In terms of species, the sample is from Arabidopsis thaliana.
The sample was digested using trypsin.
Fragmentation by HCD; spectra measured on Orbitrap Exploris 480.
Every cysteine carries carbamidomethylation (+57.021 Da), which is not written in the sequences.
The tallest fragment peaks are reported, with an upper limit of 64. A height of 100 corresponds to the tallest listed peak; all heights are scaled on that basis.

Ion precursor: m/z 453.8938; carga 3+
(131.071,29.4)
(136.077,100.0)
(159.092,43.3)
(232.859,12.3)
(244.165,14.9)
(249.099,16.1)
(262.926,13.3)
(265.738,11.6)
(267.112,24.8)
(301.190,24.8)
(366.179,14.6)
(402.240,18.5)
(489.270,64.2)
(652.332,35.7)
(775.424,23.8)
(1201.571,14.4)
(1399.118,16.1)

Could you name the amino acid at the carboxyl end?
K (lysine).

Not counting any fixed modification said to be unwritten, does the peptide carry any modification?
None.

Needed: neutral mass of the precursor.
By the relation M = (m/z − 1.00728) × 3, M is 1358.660 Da.

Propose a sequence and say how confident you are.
EHVVGWYSTGPK (99%)

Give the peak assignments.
{"immonium Y": 136.077, "immonium W": 159.092, "y2": 244.165, "b2-H2O": 249.099, "b2": 267.112, "y3": 301.190, "b3": 366.179, "y4": 402.240, "y5": 489.270, "y6": 652.332}